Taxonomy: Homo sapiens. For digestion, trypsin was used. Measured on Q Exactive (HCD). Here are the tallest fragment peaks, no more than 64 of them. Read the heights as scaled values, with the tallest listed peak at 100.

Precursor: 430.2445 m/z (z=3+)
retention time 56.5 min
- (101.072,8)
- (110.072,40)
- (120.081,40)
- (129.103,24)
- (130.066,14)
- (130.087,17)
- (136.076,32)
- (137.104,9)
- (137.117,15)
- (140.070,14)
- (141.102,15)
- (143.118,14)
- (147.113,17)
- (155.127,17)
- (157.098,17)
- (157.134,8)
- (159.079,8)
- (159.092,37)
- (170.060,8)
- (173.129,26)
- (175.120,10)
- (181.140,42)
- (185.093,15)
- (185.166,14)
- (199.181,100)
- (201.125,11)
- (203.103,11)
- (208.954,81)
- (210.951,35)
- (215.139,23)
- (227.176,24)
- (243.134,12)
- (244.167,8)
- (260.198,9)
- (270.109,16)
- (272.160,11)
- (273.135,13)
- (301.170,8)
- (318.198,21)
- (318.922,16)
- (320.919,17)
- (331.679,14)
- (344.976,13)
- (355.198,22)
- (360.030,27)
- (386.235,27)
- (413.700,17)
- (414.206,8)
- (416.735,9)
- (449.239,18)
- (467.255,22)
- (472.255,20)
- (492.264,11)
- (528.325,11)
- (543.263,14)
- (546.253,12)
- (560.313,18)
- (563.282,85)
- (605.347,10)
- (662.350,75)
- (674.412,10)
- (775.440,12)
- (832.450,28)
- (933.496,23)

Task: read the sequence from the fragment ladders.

Precursor record: m/z 430.2445 | charge 3+ | neutral mass 1287.712 Da.

The y-ion series, read from the C-terminus, with a start of 19.018 (water plus a proton):
y1 181.140: +162.122 = R(+6.02)
y2 318.198: +137.058 = H
y3 449.239: +131.041 = M
y4 563.282: +114.043 = N
y5 662.350: +99.068 = V
y6 775.440: +113.090 = L/I
y7 832.450: +57.010 = G
y8 933.496: +101.046 = T
Interval from the last y ion to the full peptide (MH+): 355.22 = residues left unassigned

What the steps support is [355.22]TGLVNMHR[Label:13C(6)]; they leave the rest open. Each L may be isoleucine.

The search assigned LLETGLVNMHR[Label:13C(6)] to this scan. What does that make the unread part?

Gap 355.22 -> LLE (355.211)
Peptide mass: 1287.706 Da (calculated).

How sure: almost certain
Fragment annotation: [(181.140, "y1"), (318.198, "y2"), (449.239, "y3"), (563.282, "y4"), (662.350, "y5"), (331.679, "y5^2+"), (775.440, "y6"), (832.450, "y7"), (416.735, "y7^2+"), (933.496, "y8"), (467.255, "y8^2+"), (227.176, "b2"), (301.170, "y2-17"), (546.253, "y4-17"), (199.181, "a2"), (272.160, "int. TGL"), (110.072, "H immonium")]